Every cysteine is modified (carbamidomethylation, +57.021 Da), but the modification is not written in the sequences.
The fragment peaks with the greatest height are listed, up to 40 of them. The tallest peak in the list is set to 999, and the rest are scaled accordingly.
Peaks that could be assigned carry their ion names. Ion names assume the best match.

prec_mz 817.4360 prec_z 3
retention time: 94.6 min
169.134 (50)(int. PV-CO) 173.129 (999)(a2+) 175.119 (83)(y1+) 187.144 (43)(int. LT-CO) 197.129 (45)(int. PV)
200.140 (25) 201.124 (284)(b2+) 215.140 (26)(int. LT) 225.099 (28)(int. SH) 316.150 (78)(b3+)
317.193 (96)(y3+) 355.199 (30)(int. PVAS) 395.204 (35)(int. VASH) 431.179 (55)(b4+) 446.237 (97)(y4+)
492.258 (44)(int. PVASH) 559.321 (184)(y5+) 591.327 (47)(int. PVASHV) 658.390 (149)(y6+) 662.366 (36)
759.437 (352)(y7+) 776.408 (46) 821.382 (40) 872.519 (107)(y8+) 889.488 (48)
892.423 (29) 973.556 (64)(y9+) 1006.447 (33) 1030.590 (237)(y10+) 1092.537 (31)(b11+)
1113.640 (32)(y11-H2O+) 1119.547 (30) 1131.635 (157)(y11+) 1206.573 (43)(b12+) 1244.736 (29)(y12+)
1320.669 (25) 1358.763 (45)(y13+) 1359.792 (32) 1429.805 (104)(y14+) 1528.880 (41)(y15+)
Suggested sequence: SIDDPVASHVANLTGTLTVLEAAR [99%]
Monoisotopic mass: 2449.2813 Da
Mass error: +2.0 ppm
Backbone bonds with an ion: 17 of 23
Observed mass: 2449.286 Da

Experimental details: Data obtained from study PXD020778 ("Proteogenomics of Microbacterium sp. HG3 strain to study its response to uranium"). Source species: Microbacterium sp. Conditions of this sample: strain: HG3. enzyme=trypsin. For these measurements the instrument was Q Exactive HF.